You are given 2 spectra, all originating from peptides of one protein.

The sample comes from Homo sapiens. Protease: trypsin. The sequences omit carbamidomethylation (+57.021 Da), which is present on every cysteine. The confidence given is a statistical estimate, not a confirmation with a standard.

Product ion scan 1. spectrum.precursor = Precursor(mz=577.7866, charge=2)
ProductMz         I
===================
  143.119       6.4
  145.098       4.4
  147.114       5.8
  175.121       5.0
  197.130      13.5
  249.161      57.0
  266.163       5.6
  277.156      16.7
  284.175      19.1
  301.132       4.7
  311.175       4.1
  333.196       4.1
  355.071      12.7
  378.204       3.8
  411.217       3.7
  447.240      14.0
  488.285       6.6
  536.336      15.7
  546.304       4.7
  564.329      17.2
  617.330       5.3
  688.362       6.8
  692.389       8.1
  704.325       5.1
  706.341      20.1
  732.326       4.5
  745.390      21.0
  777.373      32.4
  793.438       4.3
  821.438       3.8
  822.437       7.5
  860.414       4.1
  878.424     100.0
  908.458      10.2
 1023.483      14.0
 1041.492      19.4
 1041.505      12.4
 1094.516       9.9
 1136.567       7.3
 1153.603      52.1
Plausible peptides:
1. LYTACVYHK, 0.99
Fragment matches:
147.114,y1+
284.175,y2+
447.240,y3+
546.304,y4+
706.341,y5+
777.373,y6+
878.424,y7+
1041.492,y8+
277.156,b2+
378.204,b3+
266.163,y2-H2O+
860.414,y7-H2O+
1023.483,y8-H2O+
249.161,a2+
301.132,int(YH)

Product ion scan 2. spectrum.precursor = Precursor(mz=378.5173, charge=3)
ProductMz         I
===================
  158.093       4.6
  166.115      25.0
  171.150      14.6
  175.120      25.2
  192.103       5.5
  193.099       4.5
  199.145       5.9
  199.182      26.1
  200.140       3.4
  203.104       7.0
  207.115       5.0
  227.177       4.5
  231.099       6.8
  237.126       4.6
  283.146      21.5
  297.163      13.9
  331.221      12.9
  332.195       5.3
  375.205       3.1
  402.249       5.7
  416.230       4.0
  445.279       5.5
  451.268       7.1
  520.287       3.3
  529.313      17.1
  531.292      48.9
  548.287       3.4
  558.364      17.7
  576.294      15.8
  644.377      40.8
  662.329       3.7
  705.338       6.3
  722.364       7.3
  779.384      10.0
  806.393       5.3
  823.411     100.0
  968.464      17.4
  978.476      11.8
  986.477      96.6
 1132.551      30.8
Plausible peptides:
1. FYTEFDRR, 0.99
Fragment matches:
175.120,y1+
331.221,y2+
166.115,y2++
297.163,y4++
722.364,y5+
823.411,y6+
986.477,y7+
158.093,y1-NH3+
576.294,y4-NH3+
705.338,y5-NH3+
968.464,y7-H2O+
283.146,a2+
203.104,int(TE-CO)
231.099,int(TE)

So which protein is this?
Renin (REN, P00797).

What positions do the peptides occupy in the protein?
LYTACVYHK (120-128), FYTEFDRR (389-396).

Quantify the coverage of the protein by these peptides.
4% of the sequence (17 out of 406 residues).